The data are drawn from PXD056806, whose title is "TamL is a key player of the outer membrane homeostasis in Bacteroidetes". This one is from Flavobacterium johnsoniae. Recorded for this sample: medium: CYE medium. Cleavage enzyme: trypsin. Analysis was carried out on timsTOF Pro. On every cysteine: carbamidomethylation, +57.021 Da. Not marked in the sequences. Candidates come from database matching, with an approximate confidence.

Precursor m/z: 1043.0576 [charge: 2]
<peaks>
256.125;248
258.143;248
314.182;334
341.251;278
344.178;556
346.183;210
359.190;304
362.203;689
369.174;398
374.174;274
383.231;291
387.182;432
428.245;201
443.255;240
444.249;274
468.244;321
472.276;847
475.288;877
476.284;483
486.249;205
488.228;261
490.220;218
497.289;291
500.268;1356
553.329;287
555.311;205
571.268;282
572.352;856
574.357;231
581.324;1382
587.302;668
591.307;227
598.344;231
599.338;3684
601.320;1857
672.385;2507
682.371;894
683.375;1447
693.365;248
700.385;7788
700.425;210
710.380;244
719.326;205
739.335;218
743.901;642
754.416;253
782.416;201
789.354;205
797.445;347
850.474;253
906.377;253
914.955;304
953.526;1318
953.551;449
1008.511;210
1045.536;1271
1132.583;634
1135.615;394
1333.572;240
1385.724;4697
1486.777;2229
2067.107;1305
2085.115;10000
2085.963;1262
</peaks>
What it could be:
1) GVTELVTPGVSLNDEVLQSK, very high
PTMs: none; Calculated mass: 2084.1001 Da; Share of listed intensity explained: 69%; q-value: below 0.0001; Protein: DNA mismatch repair protein MutS (mutS, A5FJ63); Residues: 109-128; Species: Flavobacterium johnsoniae; Order taken from the database: G1-T3, G9-V10, L12-E15, Q18-K20
Peak annotations: 362.203 y3 +QSK | 475.288 y4 +L | 574.357 y5 +V | 1045.536 y9 | 1132.583 y10 +S | 1385.724 y13 +PGV | 693.365 y13^2 | 1486.777 y14 +T | 743.901 y14^2 | 258.143 b3 +GVT | 387.182 b4 +E | 500.268 b5 +L | 599.338 b6 +V | 700.385 b7 +T | 797.445 b8 +P | 953.526 b10 +GV | 369.174 b4-H2O | 581.324 b6-H2O | 682.371 b7-H2O | 1135.615 b12-H2O | 359.190 a4 | 472.276 a5 | 2085.115 prec | 344.178 int(TEL)